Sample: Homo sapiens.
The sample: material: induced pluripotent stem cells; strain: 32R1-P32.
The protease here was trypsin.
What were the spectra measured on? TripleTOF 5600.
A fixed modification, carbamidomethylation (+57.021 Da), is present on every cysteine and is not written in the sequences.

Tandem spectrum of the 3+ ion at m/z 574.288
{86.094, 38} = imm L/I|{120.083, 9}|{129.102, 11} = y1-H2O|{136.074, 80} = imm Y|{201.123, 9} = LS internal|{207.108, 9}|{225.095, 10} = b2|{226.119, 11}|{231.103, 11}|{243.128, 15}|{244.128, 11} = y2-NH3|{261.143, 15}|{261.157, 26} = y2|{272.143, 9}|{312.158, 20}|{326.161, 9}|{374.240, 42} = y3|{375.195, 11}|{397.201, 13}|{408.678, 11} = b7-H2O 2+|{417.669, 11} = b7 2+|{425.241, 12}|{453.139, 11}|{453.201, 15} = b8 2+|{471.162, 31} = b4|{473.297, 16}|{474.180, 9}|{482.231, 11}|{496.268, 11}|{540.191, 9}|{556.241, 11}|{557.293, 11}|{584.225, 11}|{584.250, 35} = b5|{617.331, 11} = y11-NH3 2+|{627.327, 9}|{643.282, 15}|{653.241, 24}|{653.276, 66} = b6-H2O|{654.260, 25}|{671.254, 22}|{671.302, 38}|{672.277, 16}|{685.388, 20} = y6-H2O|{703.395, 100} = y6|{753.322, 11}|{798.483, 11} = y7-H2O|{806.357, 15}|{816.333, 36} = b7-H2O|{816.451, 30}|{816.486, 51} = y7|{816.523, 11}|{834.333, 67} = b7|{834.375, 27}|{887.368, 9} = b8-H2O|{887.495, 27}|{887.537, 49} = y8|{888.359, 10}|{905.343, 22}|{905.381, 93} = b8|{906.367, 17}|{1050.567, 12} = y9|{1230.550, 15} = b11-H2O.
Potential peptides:
1. HSMDLSYALETVLNK, probability 99%
Modified residues: none; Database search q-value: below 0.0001; Protein match: Protein AAR2 homolog (AAR2, Q9Y312); Observed mass: 1719.842 Da; Residues the ladder does not order: H1-S2, M3-D4, E10-V12, N14-K15